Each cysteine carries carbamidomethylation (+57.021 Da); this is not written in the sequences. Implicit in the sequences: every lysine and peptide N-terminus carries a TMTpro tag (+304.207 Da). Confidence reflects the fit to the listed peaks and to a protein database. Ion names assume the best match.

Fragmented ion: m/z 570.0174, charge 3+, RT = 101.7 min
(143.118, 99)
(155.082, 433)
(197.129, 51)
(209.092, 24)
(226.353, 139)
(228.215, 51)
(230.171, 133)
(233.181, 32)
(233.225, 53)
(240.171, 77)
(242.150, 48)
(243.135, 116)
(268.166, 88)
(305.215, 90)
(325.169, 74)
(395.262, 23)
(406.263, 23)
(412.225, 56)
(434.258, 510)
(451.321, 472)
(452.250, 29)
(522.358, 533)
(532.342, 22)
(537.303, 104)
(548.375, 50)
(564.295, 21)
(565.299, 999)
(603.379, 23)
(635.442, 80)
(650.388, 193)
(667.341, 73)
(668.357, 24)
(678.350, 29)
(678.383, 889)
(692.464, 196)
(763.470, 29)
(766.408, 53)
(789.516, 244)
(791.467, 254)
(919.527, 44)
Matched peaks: y(1) +K at 451.321 | y(2) +A at 522.358 | y(3) +I at 635.442 | y(4) +G at 692.464 | y(5) +P at 789.516 | y(5)++ at 395.262 | b(1) +E at 434.258 | b(2) +M at 565.299 | b(3) +I at 678.383 | b(4) +I at 791.467 | b(5) +Q at 919.527 | a(1) at 406.263 | a(2) at 537.303 | a(3) at 650.388 | a(4) at 763.470 | int. PG at 155.082 | int. IQ at 242.150 | int. PGI at 268.166 | tag ion at 305.215
Interpretation: EMIIQPGIAK, 99%
Modifications: only the fixed ones
Formula: C65[13C]14H136N14[15N]4O20S
Explained intensity: 81%
Cleavages seen: 9 of 9
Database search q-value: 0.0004
Measured neutral mass: 1707.030 Da
Order taken from the database: none

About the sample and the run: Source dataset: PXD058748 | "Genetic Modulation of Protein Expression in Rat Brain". Sample origin: Rattus norvegicus. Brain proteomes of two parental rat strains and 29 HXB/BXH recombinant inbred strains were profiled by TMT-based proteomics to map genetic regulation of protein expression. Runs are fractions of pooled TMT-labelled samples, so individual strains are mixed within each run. Digest: trypsin. Spectra from Orbitrap Fusion, fragmentation method HCD.